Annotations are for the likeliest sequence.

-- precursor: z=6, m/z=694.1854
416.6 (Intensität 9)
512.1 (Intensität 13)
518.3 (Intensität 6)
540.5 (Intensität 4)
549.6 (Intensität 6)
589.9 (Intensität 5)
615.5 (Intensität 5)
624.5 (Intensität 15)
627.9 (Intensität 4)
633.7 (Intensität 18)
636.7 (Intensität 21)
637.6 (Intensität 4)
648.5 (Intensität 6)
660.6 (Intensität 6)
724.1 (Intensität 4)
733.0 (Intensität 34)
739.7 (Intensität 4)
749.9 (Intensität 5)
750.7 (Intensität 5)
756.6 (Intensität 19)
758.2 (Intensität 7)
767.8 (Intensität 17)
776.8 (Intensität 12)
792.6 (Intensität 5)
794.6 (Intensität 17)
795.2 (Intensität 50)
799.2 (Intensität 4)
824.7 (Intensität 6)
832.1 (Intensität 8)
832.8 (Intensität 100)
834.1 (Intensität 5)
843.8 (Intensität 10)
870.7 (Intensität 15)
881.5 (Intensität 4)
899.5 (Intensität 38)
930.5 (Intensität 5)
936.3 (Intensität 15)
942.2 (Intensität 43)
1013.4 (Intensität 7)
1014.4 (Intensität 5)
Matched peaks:
881.5 → y_15^2
756.6 → y_20^3
795.2 → y_21^3 +D
899.5 → y_24^3 +SLI
942.2 → y_25^3 +Q
589.9 → b_11^2
633.7 → b_12^2 +S
776.8 → b_15^2 +AQS
733.0 → b_14^2 or y_19^3
832.8 → b_16^2 or y_22^3
Top candidate: DKKNGAYTGENSAQSLIDAGITYTLTGHSERRTIFKES with an M+1 precursor
Confidence in the match: good
Molecular formula: C178H284N52O63; Calculated monoisotopic mass: 4158.0618 Da; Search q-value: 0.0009; Protein: Triosephosphate isomerase (tpi1, P07669); Location: 68-105; Taxon: Schizosaccharomyces pombe

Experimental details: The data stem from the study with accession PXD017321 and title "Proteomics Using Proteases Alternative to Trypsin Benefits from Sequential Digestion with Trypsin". Sample origin: Schizosaccharomyces pombe OY26. Mass spectrometer: LTQ Orbitrap Elite. Fragmentation method: CID. The fragment scans are low resolution (about ±0.5 m/z).